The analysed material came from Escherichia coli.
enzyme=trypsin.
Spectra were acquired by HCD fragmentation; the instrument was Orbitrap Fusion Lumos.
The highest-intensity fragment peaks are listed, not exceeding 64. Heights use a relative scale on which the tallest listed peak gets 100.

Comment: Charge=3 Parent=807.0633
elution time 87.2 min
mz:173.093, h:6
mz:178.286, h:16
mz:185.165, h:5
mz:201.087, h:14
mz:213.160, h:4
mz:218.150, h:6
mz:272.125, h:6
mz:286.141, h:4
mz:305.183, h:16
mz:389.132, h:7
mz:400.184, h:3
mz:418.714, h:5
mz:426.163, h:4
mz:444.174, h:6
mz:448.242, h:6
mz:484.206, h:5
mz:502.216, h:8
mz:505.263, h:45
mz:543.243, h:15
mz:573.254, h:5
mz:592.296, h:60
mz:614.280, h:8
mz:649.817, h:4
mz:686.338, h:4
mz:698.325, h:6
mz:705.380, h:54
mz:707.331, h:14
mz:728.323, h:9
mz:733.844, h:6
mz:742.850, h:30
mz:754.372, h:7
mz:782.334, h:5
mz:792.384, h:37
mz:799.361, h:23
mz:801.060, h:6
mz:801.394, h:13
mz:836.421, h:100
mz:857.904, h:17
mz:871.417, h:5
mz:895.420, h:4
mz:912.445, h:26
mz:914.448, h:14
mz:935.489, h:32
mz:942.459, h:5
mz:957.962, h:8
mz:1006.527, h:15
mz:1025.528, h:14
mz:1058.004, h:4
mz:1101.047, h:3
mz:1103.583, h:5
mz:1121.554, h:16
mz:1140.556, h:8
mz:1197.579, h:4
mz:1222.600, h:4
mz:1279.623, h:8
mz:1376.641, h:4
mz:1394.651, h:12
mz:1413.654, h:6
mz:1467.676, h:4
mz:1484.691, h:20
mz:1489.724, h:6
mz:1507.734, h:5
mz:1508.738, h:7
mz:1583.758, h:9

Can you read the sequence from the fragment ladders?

In neutral form, the 3+ precursor at m/z 807.0633 has a mass of 2418.168 Da.

y ladder as read from the C-terminus, with water plus a proton (19.018) as the base:
y2 218.150: +199.132 = possibly A + K
y3 305.183: +87.033 = S
y4 448.242: +143.059 = E(+14.02)
y5 505.263: +57.021 = G
y6 592.296: +87.033 = S
y7 705.380: +113.084 = L/I
y8 836.421: +131.041 = M
y9 935.489: +99.068 = V
y10 1006.527: +71.038 = A
y11 1121.554: +115.027 = D
y12 1222.600: +101.046 = T
y13 1279.623: +57.023 = G
y14 1394.651: +115.028 = D
y15 1507.734: +113.083 = L/I
Delta mass, final y ion to intact peptide (MH+): 911.44 = a gap (residues unknown)

Take a proton (1.007) as the start and read the b series from the N-terminus:
b2 201.087: +200.080 = possibly A + E
b3 272.125: +71.038 = A
b5 444.174: +172.049 = possibly D + G
b6 543.243: +99.069 = V
b7 614.280: +71.037 = A
b8 728.323: +114.043 = N
b9 799.361: +71.038 = A
b10 912.445: +113.084 = L/I
b11 1025.528: +113.083 = L/I
b12 1140.556: +115.028 = D
b13 1197.579: +57.023 = G
b15 1413.654: +216.075 = possibly D + T, or E + S
b16 1484.691: +71.037 = A
b17 1583.758: +99.067 = V

From these steps alone: <gap 200.080>A<gap 172.049>VANALLDGTDAVMLSGE(me)S<gap 199.132>. L = Leu or Ile.

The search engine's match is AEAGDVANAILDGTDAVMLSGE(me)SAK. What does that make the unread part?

Gap 200.080 -> AE (200.080)
Gap 172.049 -> GD (172.048)
Gap 199.132 -> AK (199.132)
The peptide's calculated mass is 2418.158 Da.

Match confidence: 90%
Fragment matches: [(836.421, "y8"), (592.296, "y6"), (705.380, "y7"), (505.263, "y5"), (935.489, "y9"), (912.445, "b10"), (799.361, "b9"), (1484.691, "b16"), (1121.554, "y11"), (305.183, "y3"), (543.243, "b6"), (1006.527, "y10"), (201.087, "b2"), (1025.528, "b11"), (801.394, "prec-NH3 3+"), (1394.651, "y14"), (1583.758, "b17"), (728.323, "b8"), (614.280, "b7"), (1279.623, "y13"), (1140.556, "b12"), (389.132, "int DGTD"), (1508.738, "y15 M+1"), (754.372, "y15 2+"), (801.060, "prec-H2O 3+"), (444.174, "b5"), (448.242, "y4"), (1489.724, "y15-H2O"), (173.093, "a2"), (218.150, "y2"), (272.125, "b3"), (1413.654, "b15"), (782.334, "b9-NH3"), (418.714, "y8 2+"), (1507.734, "y15"), (1467.676, "b16-NH3"), (895.420, "b10-NH3"), (286.141, "int DVA"), (1197.579, "b13"), (1376.641, "y14-H2O"), (1222.600, "y12"), (426.163, "b5-H2O"), (1101.047, "y23-H2O 2+"), (400.184, "int DVAN")]